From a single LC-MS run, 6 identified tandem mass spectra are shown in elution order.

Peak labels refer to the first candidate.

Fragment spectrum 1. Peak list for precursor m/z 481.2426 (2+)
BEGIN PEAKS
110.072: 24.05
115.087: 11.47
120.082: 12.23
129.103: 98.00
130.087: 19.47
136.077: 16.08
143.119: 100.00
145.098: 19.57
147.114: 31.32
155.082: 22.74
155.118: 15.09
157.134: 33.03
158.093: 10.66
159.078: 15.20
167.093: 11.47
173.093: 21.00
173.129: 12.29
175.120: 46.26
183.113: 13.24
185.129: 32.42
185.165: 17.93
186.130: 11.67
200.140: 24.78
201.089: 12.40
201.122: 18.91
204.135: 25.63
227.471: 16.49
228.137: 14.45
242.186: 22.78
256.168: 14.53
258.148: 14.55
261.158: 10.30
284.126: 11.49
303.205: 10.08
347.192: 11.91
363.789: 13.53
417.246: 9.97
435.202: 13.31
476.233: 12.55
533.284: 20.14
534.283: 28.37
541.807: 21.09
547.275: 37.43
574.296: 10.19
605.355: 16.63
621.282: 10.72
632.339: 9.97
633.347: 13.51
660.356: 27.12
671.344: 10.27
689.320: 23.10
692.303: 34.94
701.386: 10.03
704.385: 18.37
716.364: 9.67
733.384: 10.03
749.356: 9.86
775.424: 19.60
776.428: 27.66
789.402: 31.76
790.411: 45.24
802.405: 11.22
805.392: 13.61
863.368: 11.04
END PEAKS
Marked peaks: 147.114: y1 +K | 347.192: y3 +AE | 476.233: y4 +E | 547.275: y5 +A | 660.356: y6 +I | 789.402: y7 +E | 173.093: b2 +AT | 129.103: y1-H2O | 130.087: y1-NH3 | 258.148: y2-H2O | 155.082: b2-H2O | 284.126: b3-H2O | 145.098: a2
Proposed sequence: ATEIAEAEK
Confidence: almost certain, 99%
PTMs: none
Molecular formula: C40H68N10O17
Calculated mass: 960.4764 Da
Precursor error: -6.0 ppm
Explained intensity: 27%
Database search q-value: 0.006
Observed mass: 960.471 Da
Stretches of unproven order: A1-T2, A7-E8

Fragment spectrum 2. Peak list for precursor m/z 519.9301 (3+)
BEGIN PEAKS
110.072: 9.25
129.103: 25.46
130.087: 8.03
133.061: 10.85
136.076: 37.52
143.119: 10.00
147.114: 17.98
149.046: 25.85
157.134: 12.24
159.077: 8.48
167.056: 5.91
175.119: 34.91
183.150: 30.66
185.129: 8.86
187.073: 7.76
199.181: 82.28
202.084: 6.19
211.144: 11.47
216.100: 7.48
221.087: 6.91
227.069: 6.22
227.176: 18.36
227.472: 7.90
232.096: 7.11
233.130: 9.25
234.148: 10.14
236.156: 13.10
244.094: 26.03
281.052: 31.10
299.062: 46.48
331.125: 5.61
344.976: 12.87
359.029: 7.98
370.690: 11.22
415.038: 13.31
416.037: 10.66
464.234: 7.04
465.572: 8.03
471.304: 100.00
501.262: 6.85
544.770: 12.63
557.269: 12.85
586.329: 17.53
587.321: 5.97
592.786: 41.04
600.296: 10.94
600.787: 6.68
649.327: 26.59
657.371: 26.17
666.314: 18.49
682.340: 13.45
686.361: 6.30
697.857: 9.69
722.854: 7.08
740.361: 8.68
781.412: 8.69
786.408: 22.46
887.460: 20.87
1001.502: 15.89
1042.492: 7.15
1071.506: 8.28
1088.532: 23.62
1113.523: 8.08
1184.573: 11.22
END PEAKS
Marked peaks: 175.119: y1 +R | 471.304: y4 +PAK | 236.156: y4++ | 586.329: y5 +D | 657.371: y6 +A | 786.408: y7 +E | 887.460: y8 +T | 1001.502: y9 +N | 1088.532: y10 +S | 544.770: y10++ | 666.314: y12++ +DQ | 722.854: y13++ +L | 227.176: b2 +LL | 1071.506: y10-NH3 | 199.181: a2 | 159.077: int. AD-CO | 187.073: int. AD | 202.084: int. SN | 216.100: int. QS | 244.094: int. DQ | 331.125: int. DQS
Proposed sequence: LLDQSNTEADPAKR
Confidence: highly likely, 90%
PTMs: none
Molecular formula: C64H108N20O25
Calculated mass: 1556.7794 Da
Precursor error: -7.0 ppm
Explained intensity: 45%
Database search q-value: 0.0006
Observed mass: 1556.768 Da
Stretches of unproven order: D3-Q4, P11-K13

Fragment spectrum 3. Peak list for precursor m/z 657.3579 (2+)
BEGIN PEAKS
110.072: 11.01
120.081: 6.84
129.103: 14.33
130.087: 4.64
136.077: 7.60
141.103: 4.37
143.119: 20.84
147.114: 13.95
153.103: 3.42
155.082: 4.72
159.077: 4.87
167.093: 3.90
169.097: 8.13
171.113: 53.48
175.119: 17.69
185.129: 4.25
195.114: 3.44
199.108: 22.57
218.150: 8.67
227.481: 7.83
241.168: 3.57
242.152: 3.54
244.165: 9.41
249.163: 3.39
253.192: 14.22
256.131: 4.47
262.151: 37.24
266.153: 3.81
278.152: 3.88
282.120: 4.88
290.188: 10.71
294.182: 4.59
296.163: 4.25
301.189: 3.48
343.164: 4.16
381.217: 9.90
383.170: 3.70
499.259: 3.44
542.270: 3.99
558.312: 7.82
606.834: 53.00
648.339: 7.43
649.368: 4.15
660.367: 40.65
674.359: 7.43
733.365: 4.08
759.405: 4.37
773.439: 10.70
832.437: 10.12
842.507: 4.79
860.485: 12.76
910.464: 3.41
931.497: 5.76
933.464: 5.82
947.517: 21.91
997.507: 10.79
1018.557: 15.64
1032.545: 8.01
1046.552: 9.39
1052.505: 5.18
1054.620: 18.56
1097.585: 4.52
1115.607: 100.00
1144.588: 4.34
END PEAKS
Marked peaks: 175.119: y1 +R | 262.151: y2 +S | 660.367: y6 | 860.485: y8 +SL | 947.517: y9 +S | 1018.557: y10 +A | 1115.607: y11 +P | 558.312: y11++ | 606.834: y12++ +P | 199.108: b2 +TP | 296.163: b3 +P | 278.152: b3-H2O | 171.113: a2 | 141.103: int. PA-CO | 159.077: int. AS | 169.097: int. PA | 195.114: int. PP | 256.131: int. PAS | 266.153: int. PPA | 343.164: int. PASS
Proposed sequence: TPPASSLPTTVSR
Confidence: almost certain, 99%
PTMs: none
Molecular formula: C56H96N16O20
Calculated mass: 1312.6987 Da
Precursor error: +2.0 ppm
Explained intensity: 57%
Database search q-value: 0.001
Observed mass: 1312.701 Da
Stretches of unproven order: S6-L7, P8-V11

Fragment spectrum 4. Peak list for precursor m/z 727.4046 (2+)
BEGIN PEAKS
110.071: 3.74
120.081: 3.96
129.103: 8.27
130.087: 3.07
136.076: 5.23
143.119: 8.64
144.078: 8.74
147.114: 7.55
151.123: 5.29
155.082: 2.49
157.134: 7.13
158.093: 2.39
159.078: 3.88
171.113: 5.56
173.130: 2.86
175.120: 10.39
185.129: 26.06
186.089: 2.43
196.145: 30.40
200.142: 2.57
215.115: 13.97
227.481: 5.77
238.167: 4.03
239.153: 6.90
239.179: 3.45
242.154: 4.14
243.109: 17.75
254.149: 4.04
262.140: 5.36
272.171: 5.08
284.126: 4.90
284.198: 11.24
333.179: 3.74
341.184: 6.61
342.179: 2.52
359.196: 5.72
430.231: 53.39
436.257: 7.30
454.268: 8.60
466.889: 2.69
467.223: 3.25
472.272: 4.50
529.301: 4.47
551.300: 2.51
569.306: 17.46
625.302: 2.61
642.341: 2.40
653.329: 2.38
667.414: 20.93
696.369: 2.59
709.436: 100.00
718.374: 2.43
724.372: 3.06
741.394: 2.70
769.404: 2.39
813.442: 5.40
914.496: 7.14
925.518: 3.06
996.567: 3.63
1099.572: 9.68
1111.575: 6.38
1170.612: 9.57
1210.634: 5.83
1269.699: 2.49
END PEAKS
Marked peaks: 147.114: y1 +K | 262.140: y2 +D | 333.179: y3 +A | 430.231: y4 +P | 529.301: y5 +V | 813.442: y8 +GNL | 914.496: y9 +T | 1099.572: y11 +GQ | 1170.612: y12 +A | 1269.699: y13 +V | 185.129: b2 +IA | 284.198: b3 +V | 925.518: b10 | 129.103: y1-H2O | 130.087: y1-NH3 | 157.134: a2 | 284.126: int. PAD
Proposed sequence: IAVAGQTGNLVPADK
Confidence: almost certain, 99%
PTMs: none
Molecular formula: C63H108N18O21
Calculated mass: 1452.7936 Da
Precursor error: +0.7 ppm
Explained intensity: 31%
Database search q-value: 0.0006
Observed mass: 1452.795 Da
Stretches of unproven order: I1-A2, G5-Q6, G8-L10

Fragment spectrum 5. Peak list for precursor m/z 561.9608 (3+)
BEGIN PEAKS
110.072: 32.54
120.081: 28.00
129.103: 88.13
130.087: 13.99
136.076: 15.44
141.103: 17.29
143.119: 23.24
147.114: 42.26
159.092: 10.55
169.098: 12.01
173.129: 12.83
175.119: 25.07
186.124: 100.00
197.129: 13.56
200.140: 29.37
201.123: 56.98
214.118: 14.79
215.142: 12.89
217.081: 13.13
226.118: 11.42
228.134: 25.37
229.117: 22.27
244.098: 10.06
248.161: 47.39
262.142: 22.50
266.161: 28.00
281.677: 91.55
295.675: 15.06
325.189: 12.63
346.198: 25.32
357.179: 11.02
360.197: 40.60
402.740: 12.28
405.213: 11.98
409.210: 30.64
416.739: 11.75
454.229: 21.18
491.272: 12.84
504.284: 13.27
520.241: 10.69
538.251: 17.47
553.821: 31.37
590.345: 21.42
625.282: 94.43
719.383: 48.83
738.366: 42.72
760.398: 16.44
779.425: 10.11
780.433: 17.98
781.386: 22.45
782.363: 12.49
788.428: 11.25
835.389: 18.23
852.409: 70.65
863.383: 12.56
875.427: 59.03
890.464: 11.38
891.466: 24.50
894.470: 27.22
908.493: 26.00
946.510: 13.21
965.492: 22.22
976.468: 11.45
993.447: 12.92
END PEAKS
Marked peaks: 147.114: y1 +K | 262.142: y2 +D | 409.210: y3 +F | 538.251: y4 +E | 625.282: y5 +S | 738.366: y6 +I | 852.409: y7 +N | 965.492: y8 +I | 266.161: b2 +HK | 491.272: b5 +PAG | 590.345: b6 +V | 295.675: b6++ | 719.383: b7 +E | 360.197: b7++ | 416.739: b8++ +I | 946.510: b9 +N | 129.103: y1-H2O | 130.087: y1-NH3 | 520.241: y4-H2O | 835.389: y7-NH3 | 226.118: int. PAG | 228.134: int. AGV | 325.189: int. PAGV | 357.179: int. EIN | 454.229: int. PAGVE | 110.072: imm. H | 120.081: imm. F
Proposed sequence: HKPAGVEINISEFDK
Confidence: almost certain, 99%
PTMs: none
Molecular formula: C75H118N20O24
Calculated mass: 1682.8628 Da
Precursor error: -1.3 ppm
Explained intensity: 47%
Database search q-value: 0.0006
Observed mass: 1682.861 Da
Stretches of unproven order: H1-K2, P3-G5

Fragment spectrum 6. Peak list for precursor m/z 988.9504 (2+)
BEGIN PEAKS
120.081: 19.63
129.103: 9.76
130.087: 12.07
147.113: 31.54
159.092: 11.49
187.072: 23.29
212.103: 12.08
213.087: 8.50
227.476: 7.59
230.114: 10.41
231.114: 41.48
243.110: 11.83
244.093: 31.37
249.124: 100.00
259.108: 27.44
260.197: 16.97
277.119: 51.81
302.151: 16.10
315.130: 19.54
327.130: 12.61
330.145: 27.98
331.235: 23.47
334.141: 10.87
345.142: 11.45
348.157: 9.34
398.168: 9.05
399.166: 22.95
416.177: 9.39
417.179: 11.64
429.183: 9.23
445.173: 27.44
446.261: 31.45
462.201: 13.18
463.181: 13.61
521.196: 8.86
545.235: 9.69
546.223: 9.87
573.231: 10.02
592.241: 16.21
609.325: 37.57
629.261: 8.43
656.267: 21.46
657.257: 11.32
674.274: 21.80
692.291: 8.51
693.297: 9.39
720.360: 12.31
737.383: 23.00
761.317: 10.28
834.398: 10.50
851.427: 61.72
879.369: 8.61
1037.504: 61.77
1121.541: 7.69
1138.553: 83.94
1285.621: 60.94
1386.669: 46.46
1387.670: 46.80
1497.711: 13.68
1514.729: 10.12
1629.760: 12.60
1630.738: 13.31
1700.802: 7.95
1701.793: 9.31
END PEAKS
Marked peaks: 147.113: y1 +K | 260.197: y2 +I | 331.235: y3 +A | 446.261: y4 +D | 609.325: y5 +Y | 737.383: y6 +Q | 851.427: y7 +N | 1037.504: y8 +W | 1138.553: y9 +T | 1285.621: y10 +F | 1386.669: y11 +T | 1514.729: y12 +Q | 1629.760: y13 +D | 1700.802: y14 +A | 277.119: b2 +EF | 348.157: b3 +A | 463.181: b4 +D | 692.291: b6 +QT | 129.103: y1-H2O | 130.087: y1-NH3 | 720.360: y6-NH3 | 834.398: y7-NH3 | 1497.711: y12-NH3 | 259.108: b2-H2O | 330.145: b3-H2O | 445.173: b4-H2O | 573.231: b5-H2O | 674.274: b6-H2O | 249.124: a2 | 187.072: int. AD | 212.103: int. QT-H2O | 230.114: int. QT | 243.110: int. NQ | 244.093: int. DQ | 315.130: int. ADQ | 327.130: int. DQT-H2O | 334.141: int. FAD | 345.142: int. DQT | 416.177: int. ADQT | 462.201: int. FADQ | 521.196: int. NQYD | 120.081: imm. F | 159.092: imm. W | 1387.670: y11 13C | 1701.793: y14 13C
Proposed sequence: EFADQTFTWNQYDAIK
Confidence: almost certain, 99%
PTMs: none
Molecular formula: C91H125N21O29
Calculated mass: 1975.8952 Da
Precursor error: -4.5 ppm
Explained intensity: 82%
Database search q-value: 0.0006
Observed mass: 1975.886 Da
Stretches of unproven order: E1-F2

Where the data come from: The sample was digested using trypsin. The measurements used Q Exactive HF as the mass spectrometer and HCD for fragmentation.